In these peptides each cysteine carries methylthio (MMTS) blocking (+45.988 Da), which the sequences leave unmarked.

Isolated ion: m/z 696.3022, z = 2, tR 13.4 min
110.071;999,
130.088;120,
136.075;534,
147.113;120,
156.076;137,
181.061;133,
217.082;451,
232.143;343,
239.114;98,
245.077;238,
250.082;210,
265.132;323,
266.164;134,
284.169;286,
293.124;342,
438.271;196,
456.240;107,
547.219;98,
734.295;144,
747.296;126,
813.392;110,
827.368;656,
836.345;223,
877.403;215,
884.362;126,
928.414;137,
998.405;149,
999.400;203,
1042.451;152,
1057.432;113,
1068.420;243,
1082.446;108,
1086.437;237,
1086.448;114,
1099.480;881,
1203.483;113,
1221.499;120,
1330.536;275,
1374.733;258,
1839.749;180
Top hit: (+26.02)-EHGNTPGYYDGR [very weak]
Peaks accounted for: {"110.07": "imm(H)", "136.08": "imm(Y)", "232.14": "y2", "265.13": "a2", "293.12": "b2", "827.37": "y7", "928.41": "y8", "1042.45": "y9", "1082.45": "y10-NH3", "1099.48": "y10"}

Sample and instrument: Species of origin: Arabidopsis thaliana. Recorded for this sample: extract: anti-GFP immunoprecipitation. The proteins had been digested by trypsin. Spectra from Orbitrap Exploris 480.